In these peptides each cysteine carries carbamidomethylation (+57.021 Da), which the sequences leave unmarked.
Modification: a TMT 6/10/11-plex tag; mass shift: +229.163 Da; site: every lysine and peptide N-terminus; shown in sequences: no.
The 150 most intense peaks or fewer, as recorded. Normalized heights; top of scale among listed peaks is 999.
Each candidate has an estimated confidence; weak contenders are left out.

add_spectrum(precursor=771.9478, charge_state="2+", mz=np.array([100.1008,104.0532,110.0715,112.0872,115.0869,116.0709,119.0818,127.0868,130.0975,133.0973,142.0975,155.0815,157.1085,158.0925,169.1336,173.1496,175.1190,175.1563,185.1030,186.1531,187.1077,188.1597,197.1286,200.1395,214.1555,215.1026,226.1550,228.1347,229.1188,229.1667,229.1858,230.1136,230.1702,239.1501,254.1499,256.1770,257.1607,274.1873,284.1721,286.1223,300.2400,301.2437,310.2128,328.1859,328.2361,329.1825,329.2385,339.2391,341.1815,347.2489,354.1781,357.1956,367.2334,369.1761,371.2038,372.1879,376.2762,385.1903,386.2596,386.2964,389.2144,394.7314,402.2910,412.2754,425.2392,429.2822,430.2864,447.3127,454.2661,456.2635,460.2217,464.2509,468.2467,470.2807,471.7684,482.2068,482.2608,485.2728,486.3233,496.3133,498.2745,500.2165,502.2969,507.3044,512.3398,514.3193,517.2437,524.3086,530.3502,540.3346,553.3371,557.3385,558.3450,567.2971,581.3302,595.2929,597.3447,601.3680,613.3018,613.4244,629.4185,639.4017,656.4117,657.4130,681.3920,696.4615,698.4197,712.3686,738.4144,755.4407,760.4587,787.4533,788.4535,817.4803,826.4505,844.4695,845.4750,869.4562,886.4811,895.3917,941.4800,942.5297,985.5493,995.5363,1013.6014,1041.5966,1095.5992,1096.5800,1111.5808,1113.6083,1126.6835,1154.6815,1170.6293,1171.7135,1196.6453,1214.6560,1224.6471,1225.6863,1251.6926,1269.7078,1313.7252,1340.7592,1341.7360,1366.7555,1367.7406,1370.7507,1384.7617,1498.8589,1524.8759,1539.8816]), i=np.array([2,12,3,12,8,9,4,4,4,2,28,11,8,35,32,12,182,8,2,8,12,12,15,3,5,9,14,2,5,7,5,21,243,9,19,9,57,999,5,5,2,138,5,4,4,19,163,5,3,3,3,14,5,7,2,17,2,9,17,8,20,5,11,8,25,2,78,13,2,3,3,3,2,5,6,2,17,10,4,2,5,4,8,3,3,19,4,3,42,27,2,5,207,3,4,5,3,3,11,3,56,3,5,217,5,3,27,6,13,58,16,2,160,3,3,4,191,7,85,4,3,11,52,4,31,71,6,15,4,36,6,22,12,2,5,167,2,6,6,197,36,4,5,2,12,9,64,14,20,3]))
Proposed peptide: VTQVMGPVIDVR, secure, 99%
Mods: only the fixed ones
Molecular formula: C65[13C]4H120N17[15N]O19S
Error: +0.5 ppm
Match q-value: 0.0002
Taxon: Staphylococcus aureus
Peaks accounted for: 104.05 = Imm-M, 112.09 = Imm-R-NH3, 127.09 = GP-CO internal, 155.08 = GP internal, 157.11 = y1-H2O, 158.09 = y1-NH3, 169.13 = PV-CO internal, 175.12 = y1, 187.11 = DV-CO internal, 197.13 = PV internal, 200.14 = QV-CO internal, 215.10 = DV internal, 228.13 = QV internal, 229.12 = ID internal, 230.11 = TQ internal, 230.17 = cleaved tag, 254.15 = GPV internal, 256.18 = y2-H2O, 257.16 = y2-NH3, 274.19 = y2, 286.12 = MGP internal, 301.24 = a1, 310.21 = PVI internal, 328.19 = VID internal, 329.18 = TQV internal, 329.24 = b1, 367.23 = GPVI internal, 371.20 = y3-H2O, 372.19 = y3-NH3, 385.19 = VMGP internal, 389.21 = y3, 402.29 = a2, 412.28 = b2-H2O, 425.24 = PVID internal, 430.29 = b2, 460.22 = TQVM internal, 485.27 = y4-NH3, 502.30 = y4, 524.31 = PVIDV internal, 530.35 = a3, 540.33 = b3-H2O, 558.35 = b3, 601.37 = y5, 629.42 = a4, 639.40 = b4-H2O, 657.41 = b4, 681.39 = y6-NH3, 698.42 = y6, 738.41 = y7-NH3, 755.44 = y7, 760.46 = a5, 788.45 = b5, 817.48 = a6, 845.48 = b6, 869.46 = y8-NH3, 886.48 = y8, 942.53 = b7, 985.55 = y9, 1013.60 = a8, 1041.60 = b8, 1095.60 = y10-H2O, 1096.58 = y10-NH3, 1113.61 = y10, 1126.68 = a9, 1154.68 = b9, 1196.65 = y11-H2O, 1214.66 = y11, 1251.69 = b10-H2O, 1269.71 = b10

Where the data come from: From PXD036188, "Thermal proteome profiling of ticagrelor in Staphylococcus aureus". This one is from Staphylococcus aureus. Sample conditions: tmt mix: ticagrelor doses and temperatures (2D thermal proteome profiling). The enzyme used for digestion was trypsin. Analysis was carried out on Q Exactive.